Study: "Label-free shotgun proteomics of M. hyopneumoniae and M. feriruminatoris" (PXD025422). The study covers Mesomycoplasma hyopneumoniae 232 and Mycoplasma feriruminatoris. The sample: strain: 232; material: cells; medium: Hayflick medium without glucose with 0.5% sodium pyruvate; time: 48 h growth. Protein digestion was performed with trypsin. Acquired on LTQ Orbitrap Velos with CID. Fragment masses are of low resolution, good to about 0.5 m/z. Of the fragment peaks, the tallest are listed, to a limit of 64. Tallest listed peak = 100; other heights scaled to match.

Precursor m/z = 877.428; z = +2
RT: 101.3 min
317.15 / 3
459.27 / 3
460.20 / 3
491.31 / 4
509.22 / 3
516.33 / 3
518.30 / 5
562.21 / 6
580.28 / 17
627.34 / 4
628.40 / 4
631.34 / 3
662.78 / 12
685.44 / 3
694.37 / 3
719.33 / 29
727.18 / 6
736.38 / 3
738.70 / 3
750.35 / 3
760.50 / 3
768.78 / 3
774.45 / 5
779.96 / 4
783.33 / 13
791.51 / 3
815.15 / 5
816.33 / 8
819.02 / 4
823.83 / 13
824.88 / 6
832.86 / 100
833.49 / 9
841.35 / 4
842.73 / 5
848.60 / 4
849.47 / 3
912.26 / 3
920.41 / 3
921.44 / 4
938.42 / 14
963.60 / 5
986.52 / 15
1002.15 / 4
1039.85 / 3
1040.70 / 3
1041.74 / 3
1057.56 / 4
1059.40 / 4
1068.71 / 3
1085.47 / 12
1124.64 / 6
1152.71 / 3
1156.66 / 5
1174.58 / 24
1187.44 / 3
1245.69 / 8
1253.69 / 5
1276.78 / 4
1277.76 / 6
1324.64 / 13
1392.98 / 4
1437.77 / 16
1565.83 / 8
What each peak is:
- y3, 317.15
- b4-H2O, 491.31
- b4, 509.22
- b5-H2O, 562.21
- b5, 580.28
- b7-NH3, 774.45
- b7, 791.51
- y8, 816.33
- b8-H2O, 920.41
- b8-NH3, 921.44
- b8, 938.42
- y9, 963.60
- b10, 1124.64
- y11-H2O, 1156.66
- y11, 1174.58
- y12, 1245.69
- b11, 1253.69
- b12, 1324.64
- b13, 1437.77
- b14, 1565.83
Match: M[Oxidation]LTFAPNFGEEALQVA (prob. 99%)
PTMs: oxidation on M1; Monoisotopic mass: 1752.8393 Da; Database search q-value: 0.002; From protein: Pyruvate dehydrogenase E1 component subunit alpha (pdhA, Q601D7); Protein positions: 77-92; Species: Mesomycoplasma hyopneumoniae; Termini: one end was not made by the enzyme